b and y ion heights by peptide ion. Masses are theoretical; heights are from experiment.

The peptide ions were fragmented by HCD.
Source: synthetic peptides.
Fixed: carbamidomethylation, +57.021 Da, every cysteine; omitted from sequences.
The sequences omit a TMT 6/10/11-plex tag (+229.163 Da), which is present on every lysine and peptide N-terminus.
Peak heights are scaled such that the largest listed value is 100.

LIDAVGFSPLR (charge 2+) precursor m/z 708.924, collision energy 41
175.119 71 y1
288.203 2 y2
343.254 73 b1
385.256 22 y3
456.338 23 b2
472.288 10 y4
571.365 93 b3
619.356 5 y5
642.402 58 b4
676.378 17 y6
741.471 31 b5
775.446 11 y7
798.492 56 b6
846.483 100 y8
945.561 16 b7
961.510 24 y9
1032.593 11 b8
1074.594 27 y10

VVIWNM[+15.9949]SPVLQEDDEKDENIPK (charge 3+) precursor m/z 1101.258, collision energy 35
329.239 39 b1
376.276 15 y1
428.307 58 b2
473.328 100 y2
541.391 47 b3
586.413 8 y3
651.395 6 y7²⁺
700.456 9 y4
715.916 15 y8²⁺
727.470 17 b4
773.430 12 y9²⁺
829.498 13 y5
830.943 5 y10²⁺
841.513 17 b5
895.465 3 y11²⁺
944.525 7 y6
959.494 4 y12²⁺
988.549 3 b6
1016.036 4 y13²⁺
1075.581 6 b7
1114.097 13 y15²⁺
1157.613 4 y16²⁺
1271.702 3 b9
1384.786 3 b10
1789.922 3 y11

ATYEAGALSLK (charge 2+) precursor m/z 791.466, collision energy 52
301.207 100 b1
376.276 28 y1
402.255 65 b2
489.360 7 y2
565.318 21 b3
576.392 5 y3
689.476 2 y4
694.361 26 b4
765.398 9 b5
822.419 11 b6
893.457 3 b7

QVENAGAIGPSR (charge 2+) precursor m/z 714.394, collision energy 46
175.119 46 y1
262.151 3 y2
358.229 100 b1
359.204 7 y3
416.225 25 y4
457.297 32 b2
529.309 8 y5
586.340 28 b3
600.346 4 y6
657.368 8 y7
700.383 29 b4
728.405 8 y8
771.420 13 b5
828.441 35 b6
842.448 12 y9
899.478 15 b7
971.490 6 y10
1012.562 1 b8
1070.559 7 y11

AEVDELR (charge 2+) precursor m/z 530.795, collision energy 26
175.119 18 y1
288.203 100 y2
417.246 45 y3
644.345 64 b4
773.388 100 b5
886.472 18 b6

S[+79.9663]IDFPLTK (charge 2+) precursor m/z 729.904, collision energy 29
376.276 35 y1
397.169 32 b1
477.323 23 y2
510.253 3 b2
590.407 5 y3
625.280 68 b3
687.460 100 y4
772.348 41 b4
834.529 100 y5
949.556 22 y6
982.485 3 b6
1062.640 22 y7

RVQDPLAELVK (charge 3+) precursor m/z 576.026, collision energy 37
307.203 4 b3²⁺
364.716 100 b4²⁺
376.276 22 y1
413.243 8 b5²⁺
469.785 11 b6²⁺
475.344 21 y2
485.340 1 b2
505.303 10 b7²⁺
569.825 19 b8²⁺
588.428 13 y3
613.398 1 b3
626.367 6 b9²⁺
675.901 1 b10²⁺
717.471 10 y4
728.425 10 b4
788.508 12 y5
901.592 1 y6
938.562 2 b6
998.645 21 y7
1009.599 2 b7
1138.642 4 b8